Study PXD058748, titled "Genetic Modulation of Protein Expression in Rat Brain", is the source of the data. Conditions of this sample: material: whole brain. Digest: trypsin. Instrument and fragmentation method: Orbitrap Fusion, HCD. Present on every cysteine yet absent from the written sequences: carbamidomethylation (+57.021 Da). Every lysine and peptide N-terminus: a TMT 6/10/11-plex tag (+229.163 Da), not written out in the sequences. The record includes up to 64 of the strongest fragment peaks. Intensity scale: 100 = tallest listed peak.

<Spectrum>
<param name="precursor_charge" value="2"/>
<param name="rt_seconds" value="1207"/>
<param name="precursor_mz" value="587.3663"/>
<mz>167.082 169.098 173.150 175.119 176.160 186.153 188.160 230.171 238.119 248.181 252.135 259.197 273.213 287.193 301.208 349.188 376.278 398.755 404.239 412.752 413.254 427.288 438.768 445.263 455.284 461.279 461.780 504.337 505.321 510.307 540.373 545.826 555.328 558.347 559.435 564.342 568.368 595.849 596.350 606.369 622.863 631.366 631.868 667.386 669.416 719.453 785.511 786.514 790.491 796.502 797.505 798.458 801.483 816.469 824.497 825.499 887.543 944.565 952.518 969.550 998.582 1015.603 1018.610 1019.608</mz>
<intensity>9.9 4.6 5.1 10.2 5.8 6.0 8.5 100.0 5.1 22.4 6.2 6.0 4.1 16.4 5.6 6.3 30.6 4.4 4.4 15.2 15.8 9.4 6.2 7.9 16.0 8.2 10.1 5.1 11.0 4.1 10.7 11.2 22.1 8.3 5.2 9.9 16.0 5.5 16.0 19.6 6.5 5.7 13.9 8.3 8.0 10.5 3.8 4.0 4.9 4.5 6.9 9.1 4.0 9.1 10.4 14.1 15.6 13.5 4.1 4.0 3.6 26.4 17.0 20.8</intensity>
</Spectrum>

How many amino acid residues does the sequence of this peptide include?
7 amino acid residues.

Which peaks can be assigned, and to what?
230.171 -> intact tag, 376.278 -> y1, 606.369 -> y3, 287.193 -> b1, 568.368 -> b4, 455.284 -> b3, 887.543 -> y6, 505.321 -> y2, 540.373 -> a4, 719.453 -> y4, 427.288 -> a3, 798.458 -> b6, 669.416 -> b5, 259.197 -> a1, 790.491 -> y5

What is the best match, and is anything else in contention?
1. GPALTEK (prob. 0.99)

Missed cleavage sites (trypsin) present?
No, none.

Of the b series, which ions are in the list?
b1, b3, b4, b5 and b6.

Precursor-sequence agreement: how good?
Theoretical m/z = 587.3658, thus error = +0.8 ppm.